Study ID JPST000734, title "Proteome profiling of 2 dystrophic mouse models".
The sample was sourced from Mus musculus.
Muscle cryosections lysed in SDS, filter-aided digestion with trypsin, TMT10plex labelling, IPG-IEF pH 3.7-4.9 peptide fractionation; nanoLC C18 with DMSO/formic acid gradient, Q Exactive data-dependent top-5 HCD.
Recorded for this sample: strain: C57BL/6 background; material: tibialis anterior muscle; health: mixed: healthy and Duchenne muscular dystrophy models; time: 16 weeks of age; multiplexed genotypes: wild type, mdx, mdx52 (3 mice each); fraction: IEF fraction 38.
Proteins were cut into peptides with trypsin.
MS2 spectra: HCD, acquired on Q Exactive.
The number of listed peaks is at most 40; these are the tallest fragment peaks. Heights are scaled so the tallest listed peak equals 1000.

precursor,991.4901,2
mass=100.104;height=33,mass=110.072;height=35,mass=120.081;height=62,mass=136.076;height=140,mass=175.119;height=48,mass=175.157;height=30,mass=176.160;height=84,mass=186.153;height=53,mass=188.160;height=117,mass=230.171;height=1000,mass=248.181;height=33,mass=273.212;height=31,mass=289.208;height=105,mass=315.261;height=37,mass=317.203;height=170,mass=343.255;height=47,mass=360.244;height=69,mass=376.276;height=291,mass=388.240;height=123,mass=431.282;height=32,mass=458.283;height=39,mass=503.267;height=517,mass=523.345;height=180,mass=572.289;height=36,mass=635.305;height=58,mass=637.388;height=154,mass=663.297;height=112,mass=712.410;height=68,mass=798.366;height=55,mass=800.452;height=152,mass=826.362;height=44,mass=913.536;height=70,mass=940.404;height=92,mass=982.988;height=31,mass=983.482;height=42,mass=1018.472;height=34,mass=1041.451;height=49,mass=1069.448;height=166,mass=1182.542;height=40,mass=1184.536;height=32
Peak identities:
mz,ion
120.081,immonium F
136.076,immonium Y
230.171,intact tag
289.208,a1
317.203,b1
360.244,a2
376.276,y1
388.240,b2
503.267,b3
523.345,y2
635.305,a4
637.388,y3
663.297,b4
798.366,a5
800.452,y4
826.362,b5
913.536,y5
940.404,b6
1041.451,a7
1069.448,b7
1182.542,b8
Plausible peptides:
1. [TMT6plex]-SADC[Carbamidomethyl]YNEIYNFK[TMT6plex]	very strong
Precursor mass error: -0.0 ppm
Backbone bonds with an ion: 11 of 11
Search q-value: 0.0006
Protein match: Transmembrane protein 87A (Tmem87a, Q8BXN9)
Protein positions: 86-97
Species: Mus musculus
Observed mass: 1980.966 Da